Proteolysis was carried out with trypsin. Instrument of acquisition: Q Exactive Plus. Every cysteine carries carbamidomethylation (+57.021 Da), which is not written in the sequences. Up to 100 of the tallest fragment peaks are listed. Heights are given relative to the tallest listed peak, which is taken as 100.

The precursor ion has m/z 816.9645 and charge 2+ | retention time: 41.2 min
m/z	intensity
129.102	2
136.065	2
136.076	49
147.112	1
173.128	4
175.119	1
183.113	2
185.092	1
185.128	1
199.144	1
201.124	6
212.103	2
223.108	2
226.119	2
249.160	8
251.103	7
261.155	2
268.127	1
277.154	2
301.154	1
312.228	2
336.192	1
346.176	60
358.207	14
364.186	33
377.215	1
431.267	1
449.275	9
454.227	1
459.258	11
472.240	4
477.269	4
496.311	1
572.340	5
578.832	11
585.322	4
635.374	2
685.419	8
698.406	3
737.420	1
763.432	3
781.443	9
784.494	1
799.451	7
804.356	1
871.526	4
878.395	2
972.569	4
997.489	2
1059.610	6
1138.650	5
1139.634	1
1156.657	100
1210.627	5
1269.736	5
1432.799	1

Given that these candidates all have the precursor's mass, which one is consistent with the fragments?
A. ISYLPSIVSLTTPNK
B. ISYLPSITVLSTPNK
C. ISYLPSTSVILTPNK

C, ISYLPSTSVILTPNK.

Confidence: 99%
Ions assigned:
129.102	y1-H2O
136.076	immonium Y
147.112	y1
173.128	a2
183.113	b2-H2O
185.092	PS internal
201.124	b2
212.103	PN internal
223.108	SY-CO internal
249.160	YL-CO internal
251.103	SY internal
261.155	y2
277.154	YL internal
336.192	a3
346.176	b3-H2O
358.207	y3
364.186	b3
449.275	a4
459.258	y4
472.240	PSTSV internal
477.269	b4
572.340	y5
578.832	y11++
585.322	PSTSVI internal
635.374	y12++
685.419	y6
784.494	y7
871.526	y8
972.569	y9
1059.610	y10
1138.650	y11-H2O
1139.634	y11-NH3
1156.657	y11
1269.736	y12
1432.799	y13